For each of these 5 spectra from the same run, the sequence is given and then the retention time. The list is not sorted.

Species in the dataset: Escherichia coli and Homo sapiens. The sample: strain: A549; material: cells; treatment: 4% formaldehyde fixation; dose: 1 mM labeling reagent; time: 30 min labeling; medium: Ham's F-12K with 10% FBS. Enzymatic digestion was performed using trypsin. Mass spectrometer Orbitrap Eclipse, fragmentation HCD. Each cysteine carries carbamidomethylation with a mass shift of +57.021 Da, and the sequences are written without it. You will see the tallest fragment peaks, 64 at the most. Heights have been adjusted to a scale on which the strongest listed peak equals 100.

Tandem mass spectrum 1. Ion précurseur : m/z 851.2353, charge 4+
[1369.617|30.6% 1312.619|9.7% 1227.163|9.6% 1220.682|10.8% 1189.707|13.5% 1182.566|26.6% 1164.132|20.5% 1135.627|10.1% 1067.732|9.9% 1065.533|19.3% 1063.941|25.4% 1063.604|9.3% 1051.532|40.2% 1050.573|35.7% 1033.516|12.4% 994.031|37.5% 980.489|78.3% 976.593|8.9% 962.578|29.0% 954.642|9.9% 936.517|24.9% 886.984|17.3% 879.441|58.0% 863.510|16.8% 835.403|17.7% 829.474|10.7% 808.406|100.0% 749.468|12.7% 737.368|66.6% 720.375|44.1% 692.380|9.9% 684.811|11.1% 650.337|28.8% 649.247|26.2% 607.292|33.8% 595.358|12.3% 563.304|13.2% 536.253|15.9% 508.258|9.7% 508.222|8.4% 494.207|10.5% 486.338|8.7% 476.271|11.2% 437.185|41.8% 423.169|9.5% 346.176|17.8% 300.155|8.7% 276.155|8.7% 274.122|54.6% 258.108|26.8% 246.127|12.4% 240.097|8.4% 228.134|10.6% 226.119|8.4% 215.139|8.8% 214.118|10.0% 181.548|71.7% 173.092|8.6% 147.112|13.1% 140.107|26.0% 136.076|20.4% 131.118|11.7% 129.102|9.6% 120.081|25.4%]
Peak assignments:
* 486.338 = y4
* 954.642 = y8
* 1067.732 = y9
* 829.474 = y14 2+
* 886.984 = y15 2+
* 936.517 = y16 2+
* 994.031 = y17 2+
* 1050.573 = y18 2+
* 1135.627 = y20 2+
* 1164.132 = y21 2+
* 1220.682 = y22 2+
* 1063.604 = y29 3+
* 214.118 = b2
* 863.510 = b8
* 962.578 = b9
* 1189.707 = b12
* 595.358 = b12 2+
* 228.134 = internal IGG
* 1063.941 = y29 3+ isotope
Top hit: VNPSRLPVVIGGLLDVDCSEDVIKNLILVVR
ID confidence: almost certain
Probable co-eluting peptide: LCYVALDFEQEMATAASSSSLEK [z=3] - y1 147.112, b2 274.122, y2 276.155, b3 437.185, y4 476.271, b4 536.253, y5 563.304, b5 607.292, y6 650.337, b6 720.375, y7 737.368, y8 808.406, b7 835.403, y9 879.441, y10 980.489, y11 1051.532, y12 1182.566
tR = 208.4 min

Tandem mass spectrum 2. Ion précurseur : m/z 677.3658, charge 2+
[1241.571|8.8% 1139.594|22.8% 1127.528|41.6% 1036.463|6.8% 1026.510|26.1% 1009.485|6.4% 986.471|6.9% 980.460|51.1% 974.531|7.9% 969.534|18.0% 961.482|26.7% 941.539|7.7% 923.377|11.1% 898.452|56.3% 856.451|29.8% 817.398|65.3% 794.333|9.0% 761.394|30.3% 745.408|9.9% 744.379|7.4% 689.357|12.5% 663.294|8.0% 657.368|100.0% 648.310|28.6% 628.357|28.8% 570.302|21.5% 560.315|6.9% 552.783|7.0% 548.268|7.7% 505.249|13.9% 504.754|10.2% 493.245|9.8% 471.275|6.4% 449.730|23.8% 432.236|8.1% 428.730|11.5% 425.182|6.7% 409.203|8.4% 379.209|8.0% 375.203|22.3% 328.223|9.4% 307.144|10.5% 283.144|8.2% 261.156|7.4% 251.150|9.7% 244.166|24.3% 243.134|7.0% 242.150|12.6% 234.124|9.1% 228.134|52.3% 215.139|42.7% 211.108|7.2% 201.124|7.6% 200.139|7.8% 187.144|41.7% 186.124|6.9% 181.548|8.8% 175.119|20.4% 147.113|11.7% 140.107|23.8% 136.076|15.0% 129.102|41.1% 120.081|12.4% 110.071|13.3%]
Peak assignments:
* 175.119 = y1
* 432.236 = y3
* 648.310 = y5
* 761.394 = y6
* 898.452 = y7
* 449.730 = y7 2+
* 1026.510 = y8
* 1139.594 = y9
* 570.302 = y9 2+
* 215.139 = b2
* 328.223 = b3
* 1009.485 = y8-NH3
* 504.754 = y8-H2O 2+
* 505.249 = y8-NH3 2+
* 187.144 = a2
* 379.209 = internal LQH
* 110.071 = Imm-H
Top hit: TILQHLSEAWR
ID confidence: almost certain
Probable co-eluting peptide: INFYCPGSALGR [z=2] - b2 228.134, b3 375.203, y6 560.315, y7 657.368, y8 817.398, y9 980.460, y10 1127.528, y11 1241.571
tR = 99.7 min

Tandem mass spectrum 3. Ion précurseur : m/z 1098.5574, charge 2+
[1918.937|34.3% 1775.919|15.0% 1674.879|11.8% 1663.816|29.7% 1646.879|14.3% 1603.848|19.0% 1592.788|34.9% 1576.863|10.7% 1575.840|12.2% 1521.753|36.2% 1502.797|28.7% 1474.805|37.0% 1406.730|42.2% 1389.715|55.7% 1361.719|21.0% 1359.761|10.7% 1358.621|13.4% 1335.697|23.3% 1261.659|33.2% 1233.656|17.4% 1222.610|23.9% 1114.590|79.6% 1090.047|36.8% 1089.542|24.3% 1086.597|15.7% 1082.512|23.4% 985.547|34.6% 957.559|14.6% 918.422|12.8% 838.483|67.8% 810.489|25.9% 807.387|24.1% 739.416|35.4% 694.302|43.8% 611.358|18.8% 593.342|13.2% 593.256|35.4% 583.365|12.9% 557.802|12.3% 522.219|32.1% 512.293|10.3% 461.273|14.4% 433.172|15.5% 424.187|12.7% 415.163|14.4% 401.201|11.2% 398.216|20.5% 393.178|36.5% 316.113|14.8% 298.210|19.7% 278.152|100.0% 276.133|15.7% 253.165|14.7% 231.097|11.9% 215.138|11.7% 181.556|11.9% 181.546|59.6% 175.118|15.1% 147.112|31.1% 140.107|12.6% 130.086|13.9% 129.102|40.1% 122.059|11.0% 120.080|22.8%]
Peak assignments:
* 147.112 = y1
* 278.152 = y2
* 393.178 = y3
* 522.219 = y4
* 593.256 = y5
* 694.302 = y6
* 807.387 = y7
* 1082.512 = y9
* 1358.621 = y11
* 512.293 = b4
* 611.358 = b5
* 739.416 = b6
* 838.483 = b7
* 985.547 = b8
* 1114.590 = b9
* 557.802 = b9 2+
* 1261.659 = b10
* 1389.715 = b11
* 1502.797 = b12
* 1603.848 = b13
* 1674.879 = b14
* 1918.937 = b16
* 129.102 = y1-H2O
* 130.086 = y1-NH3
* 918.422 = y8-NH3
* 253.165 = b2-NH3
* 593.342 = b5-H2O
* 583.365 = a5
* 810.489 = a7
* 957.559 = a8
* 1086.597 = a9
* 1361.719 = a11
* 1474.805 = a12
* 1089.542 = precursor-H2O 2+
* 1090.047 = precursor-NH3 2+
* 215.138 = internal LT
* 276.133 = internal FQ
* 316.113 = internal AED
* 424.187 = internal FEF
* 120.080 = Imm-F
Top hit: IRQNVQVFEFQLTAEDMK
ID confidence: almost certain
tR = 122.3 min

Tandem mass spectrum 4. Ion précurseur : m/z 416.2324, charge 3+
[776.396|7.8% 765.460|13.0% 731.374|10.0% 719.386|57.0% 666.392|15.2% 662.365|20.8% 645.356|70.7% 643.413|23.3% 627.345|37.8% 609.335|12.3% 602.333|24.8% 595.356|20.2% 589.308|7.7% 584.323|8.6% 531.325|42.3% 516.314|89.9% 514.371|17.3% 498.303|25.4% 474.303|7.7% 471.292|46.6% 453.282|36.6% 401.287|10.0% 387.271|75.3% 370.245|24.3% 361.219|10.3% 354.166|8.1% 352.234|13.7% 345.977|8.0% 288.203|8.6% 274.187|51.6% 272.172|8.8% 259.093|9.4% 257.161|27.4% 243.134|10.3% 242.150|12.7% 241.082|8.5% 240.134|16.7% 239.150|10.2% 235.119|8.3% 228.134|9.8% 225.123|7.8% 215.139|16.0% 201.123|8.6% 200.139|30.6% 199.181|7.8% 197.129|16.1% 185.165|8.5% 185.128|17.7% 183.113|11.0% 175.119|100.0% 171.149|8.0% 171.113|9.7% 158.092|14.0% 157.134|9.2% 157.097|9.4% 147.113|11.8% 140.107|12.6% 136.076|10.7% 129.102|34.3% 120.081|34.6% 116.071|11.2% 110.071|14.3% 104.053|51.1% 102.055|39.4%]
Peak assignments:
* 175.119 = y1
* 274.187 = y2
* 387.271 = y3
* 516.314 = y4
* 645.356 = y5
* 776.396 = y6
* 257.161 = b2
* 370.245 = b3
* 471.292 = b4
* 602.333 = b5
* 731.374 = b6
* 158.092 = y1-NH3
* 498.303 = y4-H2O
* 627.345 = y5-H2O
* 239.150 = b2-H2O
* 240.134 = b2-NH3
* 120.081 = b2-H2O 2+
* 352.234 = b3-H2O
* 453.282 = b4-H2O
* 584.323 = b5-H2O
* 197.129 = internal IT-H2O
* 215.139 = internal IT
* 225.123 = internal EL-H2O
* 241.082 = internal EE-H2O
* 242.150 = internal QI
* 243.134 = internal EL
* 259.093 = internal EE
* 102.055 = Imm-E
* 104.053 = Imm-M
Top hit: KQITMEELVR
ID confidence: almost certain
tR = 60.7 min

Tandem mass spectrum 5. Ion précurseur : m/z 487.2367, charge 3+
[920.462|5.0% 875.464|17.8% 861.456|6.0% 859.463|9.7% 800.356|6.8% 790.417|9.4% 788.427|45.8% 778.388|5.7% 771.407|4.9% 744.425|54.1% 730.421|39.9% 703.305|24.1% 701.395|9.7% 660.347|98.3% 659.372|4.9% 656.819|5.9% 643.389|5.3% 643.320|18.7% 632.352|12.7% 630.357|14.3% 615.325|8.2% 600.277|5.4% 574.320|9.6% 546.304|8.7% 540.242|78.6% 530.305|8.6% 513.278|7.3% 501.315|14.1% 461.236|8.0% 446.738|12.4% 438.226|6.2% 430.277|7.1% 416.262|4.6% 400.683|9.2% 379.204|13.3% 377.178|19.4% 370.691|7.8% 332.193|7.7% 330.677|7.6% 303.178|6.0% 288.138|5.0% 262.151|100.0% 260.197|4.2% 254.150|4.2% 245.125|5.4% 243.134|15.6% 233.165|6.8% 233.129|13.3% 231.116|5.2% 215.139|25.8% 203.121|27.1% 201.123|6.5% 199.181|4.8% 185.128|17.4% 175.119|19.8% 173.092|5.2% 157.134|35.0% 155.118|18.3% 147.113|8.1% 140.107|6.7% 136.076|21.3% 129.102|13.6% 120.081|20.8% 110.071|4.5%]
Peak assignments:
* 175.119 = y1
* 262.151 = y2
* 377.178 = y3
* 540.242 = y4
* 703.305 = y5
* 800.356 = y6
* 400.683 = y6 2+
* 600.277 = y9 2+
* 656.819 = y10 2+
* 546.304 = b4
* 660.347 = b5
* 330.677 = b5 2+
* 379.204 = b6 2+
* 920.462 = b7
* 245.125 = y2-NH3
* 643.320 = b5-NH3
* 370.691 = b6-NH3 2+
* 233.165 = a2
* 632.352 = a5
* 513.278 = internal LREN
* 120.081 = Imm-F
* 136.076 = Imm-Y
Top hit: FLRENPYYDSR
ID confidence: almost certain
Probable co-eluting peptide: VMGLIEGQK [z=2] - y1 147.113, b2 231.116, b3 288.138, y3 332.193, y4 461.236, y5 574.320, y7 744.425, y8 875.464
tR = 52.4 min